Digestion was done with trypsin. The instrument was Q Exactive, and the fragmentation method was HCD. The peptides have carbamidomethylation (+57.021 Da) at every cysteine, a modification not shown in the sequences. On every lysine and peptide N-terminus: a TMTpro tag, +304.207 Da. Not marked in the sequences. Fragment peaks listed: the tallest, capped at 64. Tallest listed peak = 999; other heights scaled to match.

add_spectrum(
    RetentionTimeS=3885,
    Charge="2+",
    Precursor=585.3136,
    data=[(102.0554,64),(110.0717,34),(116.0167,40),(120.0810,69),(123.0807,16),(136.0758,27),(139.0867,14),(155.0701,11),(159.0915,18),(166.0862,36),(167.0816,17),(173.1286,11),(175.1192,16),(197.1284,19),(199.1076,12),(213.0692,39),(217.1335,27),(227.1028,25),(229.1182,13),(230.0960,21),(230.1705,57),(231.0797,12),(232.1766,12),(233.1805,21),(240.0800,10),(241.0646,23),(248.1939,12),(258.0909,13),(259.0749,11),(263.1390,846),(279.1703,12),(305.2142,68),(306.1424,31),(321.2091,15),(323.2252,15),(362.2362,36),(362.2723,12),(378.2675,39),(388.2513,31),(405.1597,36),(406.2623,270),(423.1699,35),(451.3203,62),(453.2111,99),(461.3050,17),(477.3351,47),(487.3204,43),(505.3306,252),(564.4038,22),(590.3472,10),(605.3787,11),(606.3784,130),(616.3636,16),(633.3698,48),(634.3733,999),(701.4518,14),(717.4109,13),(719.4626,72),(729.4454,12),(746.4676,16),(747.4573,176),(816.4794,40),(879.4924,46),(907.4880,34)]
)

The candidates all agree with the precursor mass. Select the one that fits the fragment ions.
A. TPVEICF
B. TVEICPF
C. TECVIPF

The answer is TVEICPF, option B.

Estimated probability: 0.99
Fragment assignments: imm E = 102.0554, imm F = 120.0810, y1 = 166.0862, int. VE = 229.1182, int. CP-CO = 230.0960, int. CP = 258.0909, y2 = 263.1390, intact tag = 305.2142, a1 = 378.2675, y3-H2O = 405.1597, b1 = 406.2623, y3 = 423.1699, a2 = 477.3351, b2-H2O = 487.3204, b2 = 505.3306, a3 = 606.3784, b3-H2O = 616.3636, b3 = 634.3733, a4 = 719.4626, b4-H2O = 729.4454, b4 = 747.4573, a5 = 879.4924, b5 = 907.4880